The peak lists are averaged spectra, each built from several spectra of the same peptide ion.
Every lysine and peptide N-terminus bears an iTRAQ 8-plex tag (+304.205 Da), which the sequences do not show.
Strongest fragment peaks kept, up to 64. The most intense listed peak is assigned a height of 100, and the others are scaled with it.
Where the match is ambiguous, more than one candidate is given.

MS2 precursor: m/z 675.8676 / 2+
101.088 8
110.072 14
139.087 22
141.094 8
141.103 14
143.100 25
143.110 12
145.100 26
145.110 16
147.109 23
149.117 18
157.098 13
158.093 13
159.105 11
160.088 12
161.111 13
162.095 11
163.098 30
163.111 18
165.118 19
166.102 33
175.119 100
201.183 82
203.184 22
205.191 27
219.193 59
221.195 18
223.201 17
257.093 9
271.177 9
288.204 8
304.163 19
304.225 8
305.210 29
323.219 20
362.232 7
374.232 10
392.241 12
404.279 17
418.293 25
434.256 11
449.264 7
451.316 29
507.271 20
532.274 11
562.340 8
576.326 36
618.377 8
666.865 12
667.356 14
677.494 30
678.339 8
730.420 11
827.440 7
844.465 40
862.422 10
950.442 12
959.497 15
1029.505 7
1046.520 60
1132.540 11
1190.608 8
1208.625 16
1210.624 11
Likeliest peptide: SDNGASNLLR
Conf.: 0.99
Alternatives: nothing close
Modified residues: only the fixed ones; Chemical formula: C48[13C]7H95N18[15N]O20; Explained intensity: 29%; Species: Escherichia coli; Residues the ladder does not order: A5-N7
Explained peaks:
- y1-NH3, 158.093
- y1, 175.119
- y2-NH3, 271.177
- y2, 288.204
- whole tag, 305.210
- b1, 392.241
- b2, 507.271
- parent-H2O++, 666.865
- parent-NH3++, 667.356
- b4, 678.339
- y7, 730.420
- y8-NH3, 827.440
- y8, 844.465
- b7, 950.442
- y9, 959.497
- b8-NH3, 1046.520

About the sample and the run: The sample was obtained from Escherichia coli. MS/MS fragmentation: HCD.